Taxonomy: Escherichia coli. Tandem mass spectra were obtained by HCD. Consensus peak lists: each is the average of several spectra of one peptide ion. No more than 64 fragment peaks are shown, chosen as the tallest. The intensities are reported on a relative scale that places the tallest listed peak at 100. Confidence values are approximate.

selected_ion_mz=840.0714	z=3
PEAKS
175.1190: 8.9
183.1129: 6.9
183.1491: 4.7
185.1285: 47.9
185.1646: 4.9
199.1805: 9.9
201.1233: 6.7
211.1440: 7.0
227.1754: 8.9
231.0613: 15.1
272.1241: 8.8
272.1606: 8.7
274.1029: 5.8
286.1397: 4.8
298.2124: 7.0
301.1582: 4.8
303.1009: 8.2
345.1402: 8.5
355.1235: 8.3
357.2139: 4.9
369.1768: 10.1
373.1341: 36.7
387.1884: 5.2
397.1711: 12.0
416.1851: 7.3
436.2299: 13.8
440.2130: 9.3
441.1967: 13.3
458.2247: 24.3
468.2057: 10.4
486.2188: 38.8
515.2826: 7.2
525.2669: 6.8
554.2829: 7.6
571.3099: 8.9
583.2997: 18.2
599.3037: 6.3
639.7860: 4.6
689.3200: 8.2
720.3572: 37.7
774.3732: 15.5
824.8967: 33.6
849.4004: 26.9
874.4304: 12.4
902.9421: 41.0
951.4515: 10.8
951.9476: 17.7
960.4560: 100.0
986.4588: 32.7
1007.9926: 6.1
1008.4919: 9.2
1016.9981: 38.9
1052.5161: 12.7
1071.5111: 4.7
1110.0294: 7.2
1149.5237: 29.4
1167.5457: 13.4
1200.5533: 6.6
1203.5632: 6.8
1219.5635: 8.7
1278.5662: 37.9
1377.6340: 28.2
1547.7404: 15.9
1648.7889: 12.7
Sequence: LADDALN[Deamidated]GVTGLVEYHEHFNRF (99%)
Mods: deamidation on N7; Matched intensity: 82%; Cleavages seen: 17 of 21; Protein's organism: Escherichia coli; Residues the ladder does not order: L1-A2, G11-L12, N20-F22
Peaks accounted for:
  183.1129 int. VT-H2O
  185.1285 b2
  201.1233 int. VT
  231.0613 int. DD
  272.1241 int. N[Deamidated]GV
  272.1606 a3
  286.1397 int. LN[Deamidated]G
  373.1341 int. ADDA
  397.1711 b4-H2O
  436.2299 y3
  458.2247 a5
  468.2057 b5-H2O
  486.2188 b5
  571.3099 a6
  583.2997 y4
  599.3037 b6
  639.7860 y9++
  689.3200 y10++
  720.3572 y5
  774.3732 y12++
  824.8967 y13++
  849.4004 y6
  874.4304 y14++
  902.9421 y15++
  951.4515 y16-H2O++
  951.9476 y16-NH3++
  960.4560 y16++
  986.4588 y7
  1007.9926 y17-H2O++
  1008.4919 y17-NH3++
  1016.9981 y17++
  1052.5161 y18++
  1110.0294 y19++
  1149.5237 y8
  1167.5457 y20++
  1278.5662 y9
  1377.6340 y10
  1547.7404 y12
  1648.7889 y13